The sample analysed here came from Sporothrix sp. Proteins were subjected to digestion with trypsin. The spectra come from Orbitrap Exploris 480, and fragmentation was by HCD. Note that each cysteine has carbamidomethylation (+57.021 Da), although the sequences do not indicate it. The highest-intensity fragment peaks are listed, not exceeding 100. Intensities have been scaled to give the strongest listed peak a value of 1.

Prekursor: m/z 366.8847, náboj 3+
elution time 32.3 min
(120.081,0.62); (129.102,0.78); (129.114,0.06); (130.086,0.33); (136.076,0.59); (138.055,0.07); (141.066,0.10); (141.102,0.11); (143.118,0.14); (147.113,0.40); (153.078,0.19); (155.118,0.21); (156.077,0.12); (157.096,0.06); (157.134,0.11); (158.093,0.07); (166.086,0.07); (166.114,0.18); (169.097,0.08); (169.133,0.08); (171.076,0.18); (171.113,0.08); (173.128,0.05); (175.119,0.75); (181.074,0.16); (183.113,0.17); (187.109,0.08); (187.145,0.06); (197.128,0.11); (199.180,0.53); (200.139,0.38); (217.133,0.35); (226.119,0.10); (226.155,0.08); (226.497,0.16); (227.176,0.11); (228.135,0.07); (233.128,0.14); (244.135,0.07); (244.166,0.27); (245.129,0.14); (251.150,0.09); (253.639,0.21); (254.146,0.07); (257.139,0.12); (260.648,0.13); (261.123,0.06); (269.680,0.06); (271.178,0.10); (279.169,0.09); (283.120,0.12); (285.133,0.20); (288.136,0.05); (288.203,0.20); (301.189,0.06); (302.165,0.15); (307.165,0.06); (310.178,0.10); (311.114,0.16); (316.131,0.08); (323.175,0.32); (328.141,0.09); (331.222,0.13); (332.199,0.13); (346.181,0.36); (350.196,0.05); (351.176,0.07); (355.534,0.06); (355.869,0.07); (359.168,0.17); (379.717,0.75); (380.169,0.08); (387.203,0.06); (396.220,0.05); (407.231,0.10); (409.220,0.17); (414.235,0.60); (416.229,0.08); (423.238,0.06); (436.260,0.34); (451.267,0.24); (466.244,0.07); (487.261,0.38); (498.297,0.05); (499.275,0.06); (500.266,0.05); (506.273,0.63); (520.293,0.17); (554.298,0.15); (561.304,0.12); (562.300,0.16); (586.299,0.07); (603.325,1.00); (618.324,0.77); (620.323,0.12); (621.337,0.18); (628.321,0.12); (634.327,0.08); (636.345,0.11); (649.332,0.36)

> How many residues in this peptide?
It contains 9 residues.

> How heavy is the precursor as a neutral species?
Neutral mass = 3 × (m/z − 1.00728) = 1097.632 Da.

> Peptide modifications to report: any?
Negative.

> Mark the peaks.
imm(R): 129.114
y1-NH3: 158.093
y2 2+: 166.114
y1: 175.119
a2: 200.139
b2: 228.135
y5 2+: 323.175
y2: 331.222
y6 2+: 379.717
y7 2+: 436.260
y4-H2O: 499.275
y5-NH3: 628.321

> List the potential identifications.
1. NLILQADRR (very strong, 99%)